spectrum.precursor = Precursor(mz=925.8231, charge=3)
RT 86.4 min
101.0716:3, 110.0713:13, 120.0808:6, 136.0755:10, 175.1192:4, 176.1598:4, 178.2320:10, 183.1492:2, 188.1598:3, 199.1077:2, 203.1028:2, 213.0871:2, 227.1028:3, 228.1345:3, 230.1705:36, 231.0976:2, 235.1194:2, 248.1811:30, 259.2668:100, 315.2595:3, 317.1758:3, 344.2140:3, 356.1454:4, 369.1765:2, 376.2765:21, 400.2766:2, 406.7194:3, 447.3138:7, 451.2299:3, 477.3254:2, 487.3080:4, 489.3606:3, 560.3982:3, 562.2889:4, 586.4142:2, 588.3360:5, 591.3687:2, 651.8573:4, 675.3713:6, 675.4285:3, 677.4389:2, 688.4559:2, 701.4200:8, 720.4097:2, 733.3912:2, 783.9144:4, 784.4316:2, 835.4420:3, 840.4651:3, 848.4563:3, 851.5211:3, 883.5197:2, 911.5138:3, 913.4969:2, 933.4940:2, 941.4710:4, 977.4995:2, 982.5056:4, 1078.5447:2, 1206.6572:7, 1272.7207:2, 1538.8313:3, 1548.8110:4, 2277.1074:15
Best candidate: (tmt)-NPFLM(ox)ETQSLYPEEYQIAK(tmt)
Certainty: strong, 90%
Modified residues: a TMT 6/10/11-plex tag on the N-terminus, oxidation on M5 and a TMT 6/10/11-plex tag on K19 | Chemical formula: C121[13C]8H197N25[15N]2O38S | Calculated monoisotopic mass: 2774.4243 Da | Intensity explained: 31% | Cleavages seen: 12 of 18 | Protein: PtsGHI operon antiterminator (glcT, O31691) | Protein positions: 120-138 | Species: Bacillus subtilis | Neutral mass: 2774.447 Da | Residues the ladder does not order: P2-F3, Q8-Y11, P12-E14
Assignments: 101.0716: imm(Q), 120.0808: imm(F), 136.0755: imm(Y), 230.1705: tag ion, 344.2140: b1, 356.1454: PEE internal, 376.2765: y1, 447.3138: y2, 560.3982: y3, 588.3360: b3, 688.4559: y4, 701.4200: b4, 733.3912: y10-17^2+, 848.4563: b5, 851.5211: y5, 913.4969: b6-64, 977.4995: b6, 1078.5447: b7, 1206.6572: y8

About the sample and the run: Species of origin: Bacillus subtilis PY79. Recorded for this sample: strain: PY79; material: mature spores; extract: high pH reversed-phase peptide fraction; fraction: 5. Proteins were cut into peptides with trypsin. Instrument for these spectra: Orbitrap Fusion.